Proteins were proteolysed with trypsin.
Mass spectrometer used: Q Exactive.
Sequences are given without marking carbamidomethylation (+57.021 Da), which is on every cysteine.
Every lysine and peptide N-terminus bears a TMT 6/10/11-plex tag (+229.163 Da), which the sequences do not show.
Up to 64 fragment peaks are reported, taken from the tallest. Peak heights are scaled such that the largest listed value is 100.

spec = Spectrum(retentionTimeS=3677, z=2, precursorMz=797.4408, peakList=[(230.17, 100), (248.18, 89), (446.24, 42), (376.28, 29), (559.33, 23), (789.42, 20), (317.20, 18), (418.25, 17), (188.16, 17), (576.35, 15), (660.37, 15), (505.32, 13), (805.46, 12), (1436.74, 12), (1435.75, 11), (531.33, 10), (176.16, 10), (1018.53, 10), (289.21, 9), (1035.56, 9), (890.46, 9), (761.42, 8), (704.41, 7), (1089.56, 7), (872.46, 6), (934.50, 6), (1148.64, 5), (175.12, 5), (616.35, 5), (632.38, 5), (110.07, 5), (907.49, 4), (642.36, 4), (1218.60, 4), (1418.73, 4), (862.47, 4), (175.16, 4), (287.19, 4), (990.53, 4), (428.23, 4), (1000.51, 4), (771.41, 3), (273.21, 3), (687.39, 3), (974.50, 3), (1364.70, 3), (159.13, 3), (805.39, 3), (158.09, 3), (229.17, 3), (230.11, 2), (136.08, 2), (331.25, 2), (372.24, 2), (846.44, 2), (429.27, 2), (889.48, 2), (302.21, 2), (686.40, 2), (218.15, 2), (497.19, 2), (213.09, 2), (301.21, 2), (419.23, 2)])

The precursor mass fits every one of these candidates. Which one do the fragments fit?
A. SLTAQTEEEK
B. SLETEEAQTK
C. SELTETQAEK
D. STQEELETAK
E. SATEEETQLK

C, that is, SELTETQAEK. Count of matched b and y ions: 6 for A, 9 for B, 17 for C, 4 for D and 3 for E.

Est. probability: 99%
Matched peaks:
ion	m/z
y1 +K	376.28
y2 +E	505.32
y3 +A	576.35
y4 +Q	704.41
y5 +T	805.46
y6 +E	934.50
y7 +T	1035.56
y8 +L	1148.64
b1 +S	317.20
b2 +E	446.24
b3 +L	559.33
b4 +T	660.37
b5 +E	789.42
b6 +T	890.46
b7 +Q	1018.53
b8 +A	1089.56
b9 +E	1218.60
y4-H2O	686.40
y4-NH3	687.39
b2-H2O	428.23
b4-H2O	642.36
b5-H2O	771.41
b6-H2O	872.46
b7-H2O	1000.51
a1	289.21
a2	418.25
a3	531.33
a4	632.38
a5	761.42
a6	862.47
a7	990.53
int. TQ	230.11
cleaved tag	230.17